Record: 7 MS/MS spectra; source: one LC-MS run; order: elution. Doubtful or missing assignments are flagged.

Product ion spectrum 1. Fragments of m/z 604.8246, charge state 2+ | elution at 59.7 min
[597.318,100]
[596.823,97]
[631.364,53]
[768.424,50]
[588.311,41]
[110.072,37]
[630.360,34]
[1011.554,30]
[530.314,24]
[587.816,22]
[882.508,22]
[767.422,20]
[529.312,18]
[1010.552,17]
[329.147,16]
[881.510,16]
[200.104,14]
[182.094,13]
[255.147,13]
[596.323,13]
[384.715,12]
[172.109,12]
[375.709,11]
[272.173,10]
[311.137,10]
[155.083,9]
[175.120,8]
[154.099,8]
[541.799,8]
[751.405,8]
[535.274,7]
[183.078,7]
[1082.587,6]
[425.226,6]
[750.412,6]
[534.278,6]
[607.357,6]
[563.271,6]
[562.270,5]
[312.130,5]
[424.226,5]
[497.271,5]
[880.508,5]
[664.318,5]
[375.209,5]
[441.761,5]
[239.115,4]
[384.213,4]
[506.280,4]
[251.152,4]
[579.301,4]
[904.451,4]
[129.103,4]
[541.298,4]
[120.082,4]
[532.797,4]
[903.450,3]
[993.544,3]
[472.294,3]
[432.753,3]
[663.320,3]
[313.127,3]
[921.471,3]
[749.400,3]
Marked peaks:
y1: 175.120
y2: 272.173
y4: 472.294
y5: 529.312
y6: 630.360
y7: 767.422
y7^2+: 384.213
y8: 880.508
b2: 200.104
b3: 329.147
y2-NH3: 255.147
y7-H2O^2+: 375.209
b2-H2O: 182.094
b2-NH3: 183.078
b3-H2O: 311.137
b5-NH3: 562.270
a2: 172.109
imm H: 110.072
Rank 1: QAELHTGSLPR (almost certain, 99%)
Chemical formula: C51H85N17O17
Mass error: +3.1 ppm
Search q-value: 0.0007
Peptide ends: one end was not made by the enzyme

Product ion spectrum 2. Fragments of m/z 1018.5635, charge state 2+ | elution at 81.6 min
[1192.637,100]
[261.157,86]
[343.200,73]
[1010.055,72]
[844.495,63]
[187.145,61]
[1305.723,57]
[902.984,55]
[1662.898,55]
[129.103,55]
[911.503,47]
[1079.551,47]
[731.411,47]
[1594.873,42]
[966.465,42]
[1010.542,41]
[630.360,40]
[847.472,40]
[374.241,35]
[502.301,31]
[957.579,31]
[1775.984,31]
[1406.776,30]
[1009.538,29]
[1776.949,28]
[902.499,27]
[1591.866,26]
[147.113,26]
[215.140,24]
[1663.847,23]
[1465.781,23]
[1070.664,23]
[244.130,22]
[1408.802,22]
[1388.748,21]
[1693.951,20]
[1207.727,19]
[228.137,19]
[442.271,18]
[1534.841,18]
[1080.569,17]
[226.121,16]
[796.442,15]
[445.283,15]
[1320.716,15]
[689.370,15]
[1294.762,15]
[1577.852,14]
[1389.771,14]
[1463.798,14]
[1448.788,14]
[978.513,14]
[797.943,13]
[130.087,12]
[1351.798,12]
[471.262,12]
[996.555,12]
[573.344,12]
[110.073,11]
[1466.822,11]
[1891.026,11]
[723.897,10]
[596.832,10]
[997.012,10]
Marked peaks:
y1: 147.113
y2: 261.157
y3: 374.241
y4: 445.283
y5: 502.301
y6: 573.344
y7: 630.360
y8: 731.411
y9: 844.495
y10: 957.579
y11: 1070.664
y12: 1207.727
y13: 1294.762
y14: 1408.802
y15: 1594.873
y15^2+: 797.943
y16: 1693.951
y16^2+: 847.472
y17^2+: 911.503
b2: 215.140
b3: 343.200
b4: 442.271
b8: 966.465
b9: 1079.551
b10: 1192.637
b10^2+: 596.832
b11: 1305.723
b12: 1406.776
b13: 1463.798
b14: 1534.841
b15: 1591.866
b15^2+: 796.442
b16: 1662.898
b17: 1775.984
y1-H2O: 129.103
y1-NH3: 130.087
y2-NH3: 244.130
y15-NH3: 1577.852
y17-H2O^2+: 902.499
y17-NH3^2+: 902.984
b12-H2O: 1388.748
b13-NH3^2+: 723.897
a2: 187.145
precursor-NH3^2+: 1010.055
internal-QV: 228.137
imm H: 110.073
Rank 1: TIQVE(cam)NSHLILTGAGALNK (highly likely, 90%)
Chemical formula: C88H150N26O29
Mass error: +3.1 ppm
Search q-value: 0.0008

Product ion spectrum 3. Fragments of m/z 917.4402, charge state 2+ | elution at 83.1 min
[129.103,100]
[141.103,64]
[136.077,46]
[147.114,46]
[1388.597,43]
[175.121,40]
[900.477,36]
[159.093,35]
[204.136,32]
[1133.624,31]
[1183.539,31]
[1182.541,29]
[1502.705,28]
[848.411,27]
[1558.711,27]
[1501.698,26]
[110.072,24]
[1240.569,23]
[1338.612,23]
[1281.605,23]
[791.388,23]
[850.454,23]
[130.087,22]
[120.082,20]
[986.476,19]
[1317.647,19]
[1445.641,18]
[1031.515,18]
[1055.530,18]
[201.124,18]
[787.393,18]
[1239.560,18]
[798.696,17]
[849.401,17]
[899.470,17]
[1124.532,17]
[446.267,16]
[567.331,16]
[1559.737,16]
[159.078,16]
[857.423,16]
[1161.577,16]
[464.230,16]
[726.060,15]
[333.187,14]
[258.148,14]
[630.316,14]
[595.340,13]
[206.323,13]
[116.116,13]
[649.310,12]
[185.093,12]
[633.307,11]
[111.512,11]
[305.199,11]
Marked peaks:
y1: 147.114
y3: 446.267
y7: 848.411
y9: 1124.532
y10: 1239.560
y11: 1338.612
y13: 1558.711
b3: 333.187
b5: 595.340
b7: 857.423
b8: 986.476
b12: 1388.597
b13: 1501.698
y1-H2O: 129.103
y1-NH3: 130.087
a3: 305.199
imm F: 120.082
imm Y: 136.077
y10 isotope: 1240.569
b13 isotope: 1502.705
Rank 1: KFGYVDFESAEDLE(cam)K (about even, 50%); else KFGYVDFESAE(cam)DLEK (less likely, 5%); else KFGYVDFE(cam)SAEDLEK (less likely, 5%)

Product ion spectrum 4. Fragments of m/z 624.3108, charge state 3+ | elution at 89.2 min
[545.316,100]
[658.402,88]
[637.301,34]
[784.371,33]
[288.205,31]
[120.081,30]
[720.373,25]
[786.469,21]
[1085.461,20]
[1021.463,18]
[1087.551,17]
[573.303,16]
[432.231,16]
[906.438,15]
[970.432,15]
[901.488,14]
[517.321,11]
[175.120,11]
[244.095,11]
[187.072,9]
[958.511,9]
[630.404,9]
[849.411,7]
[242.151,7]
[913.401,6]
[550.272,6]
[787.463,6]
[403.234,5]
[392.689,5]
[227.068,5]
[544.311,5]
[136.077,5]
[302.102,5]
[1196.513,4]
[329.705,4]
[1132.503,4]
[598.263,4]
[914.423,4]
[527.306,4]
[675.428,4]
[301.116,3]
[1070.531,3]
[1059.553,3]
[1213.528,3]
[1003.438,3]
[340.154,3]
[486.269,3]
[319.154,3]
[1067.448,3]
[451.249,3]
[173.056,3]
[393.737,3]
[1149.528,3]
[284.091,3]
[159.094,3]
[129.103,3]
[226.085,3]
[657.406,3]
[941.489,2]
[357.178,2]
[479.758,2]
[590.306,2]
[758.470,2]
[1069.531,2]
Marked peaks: none
Rank 1: none found

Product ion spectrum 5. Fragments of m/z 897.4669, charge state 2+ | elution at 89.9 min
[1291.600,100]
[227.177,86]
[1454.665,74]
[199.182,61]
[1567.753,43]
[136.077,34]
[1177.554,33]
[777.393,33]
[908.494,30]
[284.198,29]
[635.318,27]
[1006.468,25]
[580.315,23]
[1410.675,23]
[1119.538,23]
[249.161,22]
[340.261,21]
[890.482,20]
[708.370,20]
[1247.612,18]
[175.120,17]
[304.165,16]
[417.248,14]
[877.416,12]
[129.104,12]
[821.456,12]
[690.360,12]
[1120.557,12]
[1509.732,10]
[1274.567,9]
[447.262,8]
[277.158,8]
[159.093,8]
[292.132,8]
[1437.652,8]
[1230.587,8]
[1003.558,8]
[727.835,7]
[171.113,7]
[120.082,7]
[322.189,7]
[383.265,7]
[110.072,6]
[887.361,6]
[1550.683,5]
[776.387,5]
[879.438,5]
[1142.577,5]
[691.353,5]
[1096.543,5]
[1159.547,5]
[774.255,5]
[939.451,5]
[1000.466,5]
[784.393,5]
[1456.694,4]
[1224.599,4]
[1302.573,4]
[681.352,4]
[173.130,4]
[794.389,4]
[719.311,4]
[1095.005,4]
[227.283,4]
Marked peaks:
y1: 175.120
y2: 304.165
y3: 417.248
y4: 580.315
y5: 708.370
y6: 821.456
y7: 908.494
y10: 1177.554
y11: 1291.600
y12: 1454.665
y12^2+: 727.835
y13: 1567.753
b2: 227.177
b3: 340.261
y5-H2O: 690.360
y7-H2O: 890.482
y10-H2O: 1159.547
y11-NH3: 1274.567
a2: 199.182
internal-LY-CO: 249.161
internal-LY: 277.158
internal-QY: 292.132
imm Y: 136.077
Rank 1: LILYND(-h2o)GDSLQYIER (about even, 40%); else LILYNDGD(-h2o)SLQYIER (less likely, 35%); else LILYNDGDS(-h2o)LQYIER (less likely, 15%)

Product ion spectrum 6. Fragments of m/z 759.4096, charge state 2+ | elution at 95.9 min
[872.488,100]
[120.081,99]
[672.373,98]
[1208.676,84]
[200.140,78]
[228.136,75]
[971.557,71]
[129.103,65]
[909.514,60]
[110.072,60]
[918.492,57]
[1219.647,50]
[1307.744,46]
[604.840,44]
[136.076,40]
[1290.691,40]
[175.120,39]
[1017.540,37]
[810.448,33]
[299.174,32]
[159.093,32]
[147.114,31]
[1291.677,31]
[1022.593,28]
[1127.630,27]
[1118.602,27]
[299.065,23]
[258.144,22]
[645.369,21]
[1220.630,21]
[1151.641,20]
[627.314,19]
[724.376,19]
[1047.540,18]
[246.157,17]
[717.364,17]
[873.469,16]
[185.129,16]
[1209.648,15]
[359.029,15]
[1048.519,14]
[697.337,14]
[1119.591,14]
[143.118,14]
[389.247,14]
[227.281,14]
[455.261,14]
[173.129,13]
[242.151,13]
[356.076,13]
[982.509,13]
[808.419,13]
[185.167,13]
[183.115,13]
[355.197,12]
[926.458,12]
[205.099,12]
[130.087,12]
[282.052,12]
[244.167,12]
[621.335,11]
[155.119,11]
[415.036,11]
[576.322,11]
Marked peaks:
y1: 147.114
y3: 389.247
y7: 918.492
y8: 1017.540
y9: 1118.602
y10: 1219.647
y11: 1290.691
b2: 228.136
b3: 299.174
y1-H2O: 129.103
y1-NH3: 130.087
y2-H2O: 258.144
a2: 200.140
Rank 1: NLATTVTE(cam)EILEK (less likely, 35%); else NLATTVTEE(cam)ILEK (less likely, 35%)

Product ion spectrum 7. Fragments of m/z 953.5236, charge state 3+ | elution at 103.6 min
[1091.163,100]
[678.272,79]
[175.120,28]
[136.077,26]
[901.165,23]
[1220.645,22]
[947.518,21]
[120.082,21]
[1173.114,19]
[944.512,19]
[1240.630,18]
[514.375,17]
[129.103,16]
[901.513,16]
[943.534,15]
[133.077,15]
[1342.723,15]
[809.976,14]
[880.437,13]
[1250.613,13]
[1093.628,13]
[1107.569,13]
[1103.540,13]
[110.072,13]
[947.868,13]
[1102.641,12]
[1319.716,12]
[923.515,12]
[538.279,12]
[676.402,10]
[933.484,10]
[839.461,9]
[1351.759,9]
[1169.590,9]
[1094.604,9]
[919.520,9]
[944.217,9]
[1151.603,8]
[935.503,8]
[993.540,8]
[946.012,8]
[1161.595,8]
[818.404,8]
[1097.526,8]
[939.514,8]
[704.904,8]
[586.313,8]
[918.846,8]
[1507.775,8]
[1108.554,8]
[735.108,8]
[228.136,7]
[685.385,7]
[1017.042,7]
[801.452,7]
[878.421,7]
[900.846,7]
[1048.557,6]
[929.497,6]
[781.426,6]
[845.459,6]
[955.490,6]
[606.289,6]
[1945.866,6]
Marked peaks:
y1: 175.120
y4: 514.375
y12: 1351.759
y12^2+: 676.402
y13^2+: 704.904
y15^2+: 809.976
y21^2+: 1091.163
b7: 678.272
b13: 1240.630
b16: 1507.775
b24^2+: 1173.114
b27^2+: 1342.723
y15-NH3^2+: 801.452
b25-H2O^2+: 1220.645
a3: 228.136
precursor-H2O^3+: 947.518
imm F: 120.082
Rank 1: ASPSPTDPVVPAVPIGPPPAGFRDILLR plus a sodium ion in place of a proton (+21.982 Da), site not determined (about even, 40%)

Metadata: Material from Homo sapiens was analysed. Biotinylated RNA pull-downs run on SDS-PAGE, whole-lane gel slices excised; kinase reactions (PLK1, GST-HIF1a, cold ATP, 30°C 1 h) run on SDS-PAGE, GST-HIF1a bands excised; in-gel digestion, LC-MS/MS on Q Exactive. Conditions of this sample: material: RNA pull-down eluate; treatment: bait: biotinylated sense HILPS RNA. Protease used: trypsin. The instrument in this experiment was Q Exactive; ions were fragmented by HCD.